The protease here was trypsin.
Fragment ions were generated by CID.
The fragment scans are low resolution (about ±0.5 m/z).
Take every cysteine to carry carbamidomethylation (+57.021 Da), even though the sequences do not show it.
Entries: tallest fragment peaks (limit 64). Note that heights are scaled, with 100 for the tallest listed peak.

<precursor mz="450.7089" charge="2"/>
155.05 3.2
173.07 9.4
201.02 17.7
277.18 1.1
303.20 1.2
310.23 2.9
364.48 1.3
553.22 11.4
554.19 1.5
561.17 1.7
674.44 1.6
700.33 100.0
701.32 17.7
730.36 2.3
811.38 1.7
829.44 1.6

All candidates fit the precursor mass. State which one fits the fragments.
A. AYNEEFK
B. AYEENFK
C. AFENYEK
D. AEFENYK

Pick D, AEFENYK. Looking at matched b and y ions, we get 1 for A, 2 for B, 3 for C and 6 for D.

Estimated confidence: very strong
Fragment assignments: a2+ 173.07 | b2+ 201.02 | y2+ 310.23 | y4+ 553.22 | y4+ 13C 554.19 | y5+ 700.33 | y5+ 13C 701.32 | y6-H2O+ 811.38